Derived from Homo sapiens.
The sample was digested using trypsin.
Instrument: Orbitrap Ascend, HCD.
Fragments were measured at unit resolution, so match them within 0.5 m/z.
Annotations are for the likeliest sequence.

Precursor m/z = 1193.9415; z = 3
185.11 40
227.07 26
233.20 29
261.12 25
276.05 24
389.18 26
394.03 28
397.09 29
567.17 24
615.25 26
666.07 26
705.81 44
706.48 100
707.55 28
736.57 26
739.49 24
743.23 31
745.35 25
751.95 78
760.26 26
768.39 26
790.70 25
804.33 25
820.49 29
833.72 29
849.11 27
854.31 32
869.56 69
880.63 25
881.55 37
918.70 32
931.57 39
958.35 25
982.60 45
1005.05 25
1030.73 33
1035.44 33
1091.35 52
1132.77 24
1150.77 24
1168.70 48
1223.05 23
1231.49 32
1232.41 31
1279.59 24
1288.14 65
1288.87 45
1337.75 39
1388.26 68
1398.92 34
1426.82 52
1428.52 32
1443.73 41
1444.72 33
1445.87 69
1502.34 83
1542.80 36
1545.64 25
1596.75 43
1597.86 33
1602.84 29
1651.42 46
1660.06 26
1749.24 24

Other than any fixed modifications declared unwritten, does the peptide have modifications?
Yes, namely a heavy SILAC label on R12, carbamidomethylation on C20 and a heavy SILAC label on R30.

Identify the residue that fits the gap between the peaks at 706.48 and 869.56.
Difference 163.08, in line with tyrosine (Y) (residue mass 163.06).

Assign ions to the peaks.
706.48 y6, 1502.34 y25++, 1445.87 y24++, 869.56 y7, 1388.26 y23++, 1288.14 y21++, 1091.35 y18++, 1168.70 y9, 982.60 y8, 1443.73 y11, 185.11 y1, 1337.75 y22++, 1542.80 y12, 1444.72 y11 iso1, 1231.49 y20++, 233.20 a2, 1602.84 y27++, 707.55 y6 iso1, 261.12 b2, 1545.64 y26++, 1150.77 y9-H2O

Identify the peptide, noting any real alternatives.
FLDNSLDTVLNR[+10.0083]PPGFLQVC[+57.0215]DWLYPLVPDR[+10.0083]
How sure: firm

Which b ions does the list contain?
b2.